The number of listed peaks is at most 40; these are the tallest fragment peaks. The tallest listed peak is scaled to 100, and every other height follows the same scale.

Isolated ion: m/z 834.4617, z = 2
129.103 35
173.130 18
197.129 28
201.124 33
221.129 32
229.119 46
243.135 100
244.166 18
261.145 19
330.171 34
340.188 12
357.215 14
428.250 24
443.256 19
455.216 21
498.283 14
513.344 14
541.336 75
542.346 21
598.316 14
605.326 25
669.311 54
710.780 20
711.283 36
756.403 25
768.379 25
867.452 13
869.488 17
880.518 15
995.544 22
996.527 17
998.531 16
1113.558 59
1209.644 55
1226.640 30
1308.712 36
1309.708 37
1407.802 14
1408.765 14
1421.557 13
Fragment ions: y2-H2O at 243.135, y2 at 261.145, int PLE at 340.188, int LKD at 357.215, b4 at 428.250, int PLED at 455.216, a5 at 513.344, b5 at 541.336, b11²⁺ at 605.326, int PLEDVD at 669.311, b8 at 880.518, b9 at 995.544, b11 at 1209.644, b12 at 1308.712, b12+i at 1309.708
Best hit: ALKDIPLEDVDVVEI
Probability: 99%
Modified residues: none
Formula: C75H126N16O26
Monoisotopic mass: 1666.9029 Da
Precursor mass error: +3.6 ppm
Bond coverage: 7 of 14
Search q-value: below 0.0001
Protein match: UPF0212 protein MMP1509 (MMP1509, P0CW69)
Residues: 99-113
Taxon: Methanococcus maripaludis
Order not fixed by the main ion series: A1-D4, P6-E8, V10-D11, E14-I15

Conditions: Species listed for the study: Nitratidesulfovibrio vulgaris str. Hildenborough and Methanococcus maripaludis S2. Sample details: material: whole cells; medium: CCMA medium, anaerobic, 37 °C; time: stationary phase. The proteins had been digested by trypsin. Fragmentation was carried out by HCD, with Orbitrap Exploris 480 as the instrument.